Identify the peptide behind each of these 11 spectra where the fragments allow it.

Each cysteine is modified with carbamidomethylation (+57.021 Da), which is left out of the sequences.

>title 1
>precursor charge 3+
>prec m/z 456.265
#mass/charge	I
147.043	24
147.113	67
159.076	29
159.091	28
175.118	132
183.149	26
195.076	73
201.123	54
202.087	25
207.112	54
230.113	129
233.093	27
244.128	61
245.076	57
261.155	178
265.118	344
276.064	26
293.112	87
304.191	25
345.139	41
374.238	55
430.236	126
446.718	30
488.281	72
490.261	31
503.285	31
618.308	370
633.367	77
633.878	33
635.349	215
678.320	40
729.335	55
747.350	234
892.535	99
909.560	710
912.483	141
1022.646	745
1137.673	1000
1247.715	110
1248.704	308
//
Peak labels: 175.12 [y1 +R], 430.24 [y4 +PAS], 909.56 [y8], 1022.65 [y9 +L], 1137.67 [y10 +D], 633.37 [y11++ +Q], 230.11 [b2 +TQ], 345.14 [b3 +D], 207.11 [y4-NH3++], 892.54 [y8-NH3], 1247.72 [y11-H2O], 1248.70 [y11-NH3], 159.08 [AS internal]
Best candidate: TQDLPLIRPASR
Assignment confidence: very high, 99%
Order not shown by the fragments: P5-R8, P9-S11

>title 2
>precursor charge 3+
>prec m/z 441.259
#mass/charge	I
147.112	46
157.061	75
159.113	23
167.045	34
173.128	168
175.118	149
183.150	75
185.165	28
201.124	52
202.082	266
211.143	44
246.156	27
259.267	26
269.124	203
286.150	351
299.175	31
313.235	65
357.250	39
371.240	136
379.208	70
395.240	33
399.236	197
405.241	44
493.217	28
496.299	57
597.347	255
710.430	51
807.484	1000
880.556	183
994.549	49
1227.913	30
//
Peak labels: 175.12 [y1 +R], 246.16 [y2 +A], 496.30 [y4 +HL], 597.35 [y5 +T], 299.18 [y5++], 710.43 [y6 +L], 807.48 [y7 +P], 202.08 [b2 +SN], 395.24 [y7-H2O++], 173.13 [LS-CO internal], 183.15 [IP-CO internal], 201.12 [LS internal], 211.14 [IP internal]
Best candidate: SNLSIPLTHLAR
Assignment confidence: very high, 99%
Order not shown by the fragments: S1-N2, L3-I5, H9-L10

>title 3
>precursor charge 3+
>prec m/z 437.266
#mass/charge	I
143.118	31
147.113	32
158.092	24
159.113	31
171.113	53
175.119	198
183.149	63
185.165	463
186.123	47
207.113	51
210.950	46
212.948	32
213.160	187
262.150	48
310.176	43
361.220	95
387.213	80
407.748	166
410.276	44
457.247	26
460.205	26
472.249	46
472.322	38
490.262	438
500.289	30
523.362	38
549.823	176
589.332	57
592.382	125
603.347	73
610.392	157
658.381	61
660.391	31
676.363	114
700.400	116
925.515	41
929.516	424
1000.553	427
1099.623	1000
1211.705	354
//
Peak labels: 175.12 [y1 +R], 262.15 [y2 +S], 361.22 [y3 +V], 490.26 [y4 +E], 603.35 [y5 +I], 700.40 [y6 +P], 410.28 [b4], 523.36 [b5 +I], 610.39 [b6 +S], 158.09 [y1-NH3], 472.25 [y4-H2O], 592.38 [b6-H2O]
Best candidate: KPLAISPIEVSR
Assignment confidence: very high, 99%
Order not shown by the fragments: K1-A4

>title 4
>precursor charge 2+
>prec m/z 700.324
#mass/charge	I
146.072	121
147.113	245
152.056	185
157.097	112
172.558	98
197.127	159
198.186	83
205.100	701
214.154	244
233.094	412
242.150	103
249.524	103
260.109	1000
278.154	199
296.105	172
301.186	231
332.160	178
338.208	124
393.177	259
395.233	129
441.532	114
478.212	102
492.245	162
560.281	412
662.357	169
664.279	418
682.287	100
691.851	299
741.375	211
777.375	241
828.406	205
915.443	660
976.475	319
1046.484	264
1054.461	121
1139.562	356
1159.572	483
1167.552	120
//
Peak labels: 147.11 [y1 +K], 478.21 [y4 +DSE], 664.28 [y6 +GE], 777.38 [y7 +I], 1054.46 [y9 +NY], 1167.55 [y10 +I], 233.09 [b2 +TM], 205.10 [a2]
Best candidate: TMINYIGEDSEK
Assignment confidence: very high, 99%
Order not shown by the fragments: T1-M2, N4-Y5, G7-E8, D9-E11

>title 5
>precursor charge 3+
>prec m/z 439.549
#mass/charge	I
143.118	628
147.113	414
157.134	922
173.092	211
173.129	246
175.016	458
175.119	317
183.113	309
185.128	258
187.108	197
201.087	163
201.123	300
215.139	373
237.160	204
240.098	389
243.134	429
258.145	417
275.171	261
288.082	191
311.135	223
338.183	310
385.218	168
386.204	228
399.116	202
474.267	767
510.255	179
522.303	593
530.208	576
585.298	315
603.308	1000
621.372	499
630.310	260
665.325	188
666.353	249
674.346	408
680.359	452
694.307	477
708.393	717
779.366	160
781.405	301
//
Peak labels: 147.11 [y1 +K], 275.17 [y2 +Q], 474.27 [y4 +AQ], 603.31 [y5 +E], 674.35 [y6 +A], 243.13 [b2 +LE], 530.21 [b5 +GDD], 258.15 [y2-NH3], 386.20 [y3-NH3], 585.30 [y5-H2O], 385.22 [y7-H2O++], 215.14 [a2], 288.08 [GDD internal]
Best candidate: LEGDDLAEAQQK
Assignment confidence: very high, 99%
Order not shown by the fragments: L1-E2, G3-D5, A9-Q10

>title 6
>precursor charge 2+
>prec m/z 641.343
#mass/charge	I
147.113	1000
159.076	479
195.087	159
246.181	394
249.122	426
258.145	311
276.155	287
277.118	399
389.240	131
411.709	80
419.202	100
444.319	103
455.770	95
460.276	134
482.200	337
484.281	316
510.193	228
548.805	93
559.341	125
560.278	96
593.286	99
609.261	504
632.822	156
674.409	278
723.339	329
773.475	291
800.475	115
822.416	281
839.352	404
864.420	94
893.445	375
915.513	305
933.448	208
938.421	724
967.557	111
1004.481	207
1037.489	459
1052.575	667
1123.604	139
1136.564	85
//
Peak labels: 147.11 [y1 +K], 276.16 [y2 +E], 389.24 [y3 +L], 460.28 [y4 +A], 559.34 [y5 +V], 800.48 [y7 +QI], 915.51 [y8 +D], 1052.58 [y9 +H], 1123.60 [y10 +A], 159.08 [b2 +SA], 482.20 [b5 +AHD], 723.34 [b7 +QI], 822.42 [b8 +V], 411.71 [b8++], 893.45 [b9 +A], 258.15 [y2-H2O], 632.82 [parent-NH3++]
Best candidate: SAAHDQIVALEK
Assignment confidence: very high, 99%
Order not shown by the fragments: S1-A2, Q6-I7

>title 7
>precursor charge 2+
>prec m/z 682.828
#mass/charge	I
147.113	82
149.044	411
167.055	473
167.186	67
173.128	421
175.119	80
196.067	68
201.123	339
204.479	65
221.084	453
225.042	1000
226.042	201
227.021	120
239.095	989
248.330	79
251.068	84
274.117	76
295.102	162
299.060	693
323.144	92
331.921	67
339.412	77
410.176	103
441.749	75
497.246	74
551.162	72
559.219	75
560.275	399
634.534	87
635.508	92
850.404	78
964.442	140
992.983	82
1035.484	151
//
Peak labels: 175.12 [y1 +R], 850.40 [y7], 964.44 [y8 +N], 1035.48 [y9 +A], 201.12 [b2 +SL], 173.13 [a2]
Best candidate: SLEANNSEMLTR
Assignment confidence: high, 90%
Order not shown by the fragments: S1-L2, N6-T11

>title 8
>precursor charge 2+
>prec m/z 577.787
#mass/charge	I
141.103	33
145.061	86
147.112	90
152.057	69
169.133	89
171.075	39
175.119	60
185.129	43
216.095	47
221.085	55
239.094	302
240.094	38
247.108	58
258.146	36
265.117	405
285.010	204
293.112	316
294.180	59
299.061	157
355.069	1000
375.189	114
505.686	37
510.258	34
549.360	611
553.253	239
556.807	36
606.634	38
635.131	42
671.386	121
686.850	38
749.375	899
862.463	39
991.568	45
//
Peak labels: 175.12 [y1 +R], 553.25 [y4 +FAC], 375.19 [y6++ +PV], 862.46 [y7 +L], 293.11 [b2 +EY], 749.38 [b6], 265.12 [a2]
Best candidate: EYLPVFACR
Assignment confidence: very high, 99%
Order not shown by the fragments: E1-Y2, P4-V5, A7-C8

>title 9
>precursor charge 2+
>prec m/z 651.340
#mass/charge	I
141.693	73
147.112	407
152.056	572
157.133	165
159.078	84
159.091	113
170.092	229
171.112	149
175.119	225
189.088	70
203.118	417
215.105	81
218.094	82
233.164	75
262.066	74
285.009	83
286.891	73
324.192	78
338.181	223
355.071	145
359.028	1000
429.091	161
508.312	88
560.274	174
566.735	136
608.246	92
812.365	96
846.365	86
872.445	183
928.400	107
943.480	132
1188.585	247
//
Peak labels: 147.11 [y1 +K], 508.31 [y4 +TFL], 872.45 [y7 +NSY], 943.48 [y8 +A], 1188.59 [y11 +GTS], 171.11 [b2 +IG]
Best candidate: IGTSANSYTFLK
Assignment confidence: very high, 99%
Order not shown by the fragments: T3-S4, N6-Y8, T9-L11

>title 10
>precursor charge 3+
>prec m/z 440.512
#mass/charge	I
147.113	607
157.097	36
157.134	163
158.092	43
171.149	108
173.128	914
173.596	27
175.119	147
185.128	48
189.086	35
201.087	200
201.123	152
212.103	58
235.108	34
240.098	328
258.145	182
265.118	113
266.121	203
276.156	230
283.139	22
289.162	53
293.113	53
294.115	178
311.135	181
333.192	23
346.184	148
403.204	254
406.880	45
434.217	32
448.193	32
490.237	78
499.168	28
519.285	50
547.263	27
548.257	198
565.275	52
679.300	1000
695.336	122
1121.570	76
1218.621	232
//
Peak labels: 175.12 [y1 +R], 289.16 [y2 +N], 403.20 [y3 +N], 490.24 [y4 +S], 158.09 [y1-NH3]
Best candidate: LCMDYM(+15.99)SNNR
Assignment confidence: low, 60%
Runners-up: LCM(+15.99)DYMSNNR - very low, 30%

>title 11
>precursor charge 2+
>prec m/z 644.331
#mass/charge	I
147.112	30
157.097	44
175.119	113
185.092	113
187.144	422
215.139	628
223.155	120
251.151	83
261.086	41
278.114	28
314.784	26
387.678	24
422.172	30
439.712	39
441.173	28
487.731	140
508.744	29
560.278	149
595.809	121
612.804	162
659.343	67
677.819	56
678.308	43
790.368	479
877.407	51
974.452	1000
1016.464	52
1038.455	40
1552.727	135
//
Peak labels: 175.12 [y1 +R], 790.37 [y7], 877.41 [y8 +S], 974.45 [y9 +P], 487.73 [y9++], 215.14 [b2 +TI], 187.14 [a2], 157.10 [PS-CO internal], 185.09 [PS internal]
Best candidate: TIVPSPSSQSER
Assignment confidence: high, 90%
Order not shown by the fragments: T1-I2, P6-E11

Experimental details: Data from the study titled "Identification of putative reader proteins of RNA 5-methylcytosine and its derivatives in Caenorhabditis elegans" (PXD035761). Source species: Caenorhabditis elegans. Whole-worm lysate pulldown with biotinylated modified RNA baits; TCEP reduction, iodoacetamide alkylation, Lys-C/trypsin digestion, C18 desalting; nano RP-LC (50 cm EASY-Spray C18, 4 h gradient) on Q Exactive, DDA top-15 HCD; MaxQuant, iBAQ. Proteolysis was carried out with trypsin. Acquisition instrument: Q Exactive. These are deconvoluted peaks, so an ion of higher charge, the precursor included, can appear at its 1+ m/z.